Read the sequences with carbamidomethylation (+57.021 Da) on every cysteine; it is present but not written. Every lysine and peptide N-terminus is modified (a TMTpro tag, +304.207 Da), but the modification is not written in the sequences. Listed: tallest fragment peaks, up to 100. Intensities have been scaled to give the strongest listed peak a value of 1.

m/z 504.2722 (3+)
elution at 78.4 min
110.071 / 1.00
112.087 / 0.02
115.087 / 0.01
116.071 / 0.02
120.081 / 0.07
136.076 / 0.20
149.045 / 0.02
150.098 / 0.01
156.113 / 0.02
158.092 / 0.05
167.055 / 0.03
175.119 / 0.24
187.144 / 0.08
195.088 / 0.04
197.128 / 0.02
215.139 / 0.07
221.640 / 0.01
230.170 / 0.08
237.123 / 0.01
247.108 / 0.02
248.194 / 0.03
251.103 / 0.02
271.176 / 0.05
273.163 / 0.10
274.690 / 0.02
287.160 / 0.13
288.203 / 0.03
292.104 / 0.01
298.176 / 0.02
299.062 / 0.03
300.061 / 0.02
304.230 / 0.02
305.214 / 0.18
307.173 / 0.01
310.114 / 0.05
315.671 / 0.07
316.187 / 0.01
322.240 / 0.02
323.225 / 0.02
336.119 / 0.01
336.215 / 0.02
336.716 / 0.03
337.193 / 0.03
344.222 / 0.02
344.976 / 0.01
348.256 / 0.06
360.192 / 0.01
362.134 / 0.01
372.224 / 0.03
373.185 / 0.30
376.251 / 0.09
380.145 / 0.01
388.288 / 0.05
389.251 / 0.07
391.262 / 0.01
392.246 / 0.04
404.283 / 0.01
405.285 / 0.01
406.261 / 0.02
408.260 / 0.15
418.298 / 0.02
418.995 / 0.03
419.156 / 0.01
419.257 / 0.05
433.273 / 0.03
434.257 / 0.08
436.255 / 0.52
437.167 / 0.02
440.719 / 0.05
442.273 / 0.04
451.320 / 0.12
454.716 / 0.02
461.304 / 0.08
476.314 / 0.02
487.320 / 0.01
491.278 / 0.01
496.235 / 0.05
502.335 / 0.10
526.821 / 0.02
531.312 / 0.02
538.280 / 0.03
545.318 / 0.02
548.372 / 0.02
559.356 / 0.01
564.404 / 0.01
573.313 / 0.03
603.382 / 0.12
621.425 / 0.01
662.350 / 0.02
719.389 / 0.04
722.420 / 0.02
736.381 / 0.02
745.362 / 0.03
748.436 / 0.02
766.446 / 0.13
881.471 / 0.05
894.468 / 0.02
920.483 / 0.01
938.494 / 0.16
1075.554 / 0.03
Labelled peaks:
y1	175.119
y2	288.203
y3	389.251
y4	502.335
y5	603.382
y6	766.446
y7	881.471
y8	938.494
y9	1075.554
y9^2	538.280
b1	436.255
b2	573.313
b2^2	287.160
b3^2	315.671
b4	745.362
b4^2	373.185
b5^2	454.716
y1-NH3	158.092
y2-NH3	271.176
y3-NH3	372.224
y6-H2O	748.436
y8-H2O	920.483
b6-H2O^2	496.235
a1	408.260
a2	545.318
internal-TL-CO	187.144
internal-HG	195.088
internal-TL-H2O	197.128
internal-TL	215.139
internal-TLT-H2O	298.176
internal-HGD	310.114
internal-TLT	316.187
internal-GDY	336.119
internal-DYT-H2O	362.134
internal-DYT	380.145
internal-GDYT	437.167
imm(H)	110.071
imm(R-NH3)	112.087
imm(Y)	136.076
whole tag	305.214
Sequence: MHGDYTLTLR
Chance of being right: 99%
PTMs: only the fixed ones; Formula: C60[13C]7H108N16[15N]2O19S; Precursor error: +0.9 ppm; Matched intensity: 70%; Cleavages seen: 9 of 9; Species: Homo sapiens; Precursor neutral mass: 1509.795 Da; Order not fixed by the main ion series: none

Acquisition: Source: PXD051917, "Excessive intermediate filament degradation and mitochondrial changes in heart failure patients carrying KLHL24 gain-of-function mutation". The sample was obtained from Homo sapiens. The study asks how a gain-of-function mutation in the ubiquitin ligase adaptor KLHL24 causes heart failure. It compares patient-derived induced pluripotent stem cell cardiomyocytes carrying the mutation with gene-repaired isogenic controls by TMT proteomics, and patient left ventricle tissue with control tissue by label-free proteomics. enzyme=trypsin. The instrument was Orbitrap Exploris 480, and the fragmentation method was HCD.